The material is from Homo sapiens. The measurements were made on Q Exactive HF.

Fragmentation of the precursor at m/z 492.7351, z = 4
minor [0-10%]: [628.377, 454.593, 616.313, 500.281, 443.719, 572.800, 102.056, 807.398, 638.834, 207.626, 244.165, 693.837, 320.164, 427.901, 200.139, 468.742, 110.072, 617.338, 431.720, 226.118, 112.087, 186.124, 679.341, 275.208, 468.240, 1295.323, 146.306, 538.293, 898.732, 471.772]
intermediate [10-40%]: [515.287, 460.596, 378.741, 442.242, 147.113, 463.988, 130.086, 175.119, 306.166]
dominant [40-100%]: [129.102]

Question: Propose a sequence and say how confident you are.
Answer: AGKGGAAS[Phospho]GSDSADKKAQGPK
Estimated confidence: 90%
Also possible: AGKGGAASGS[Phospho]DSADKKAQGPK (5%)

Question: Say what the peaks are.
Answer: 129.102 = y1-H2O, 130.086 = y1-NH3, 147.113 = y1, 244.165 = y2, 320.164 = b9-H3PO4++, 378.741 = y7++, 442.242 = b6, 468.240 = parent-H3PO4++++, 471.772 = y9++, 500.281 = y5, 515.287 = y10++, 572.800 = y11++, 616.313 = y12++, 628.377 = y6, 679.341 = y14-H3PO4++, 807.398 = y18-H3PO4++

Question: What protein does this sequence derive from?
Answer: Peptidyl-prolyl cis-trans isomerase NIMA-interacting 4 (PIN4, Q9Y237), residues 12 to 32.

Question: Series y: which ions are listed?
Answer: y1, y2, y5, y6, y7, y9, y10, y11 and y12.

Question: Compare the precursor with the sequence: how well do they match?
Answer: That is an error of +0.2 ppm, since the calculated m/z is 492.7350.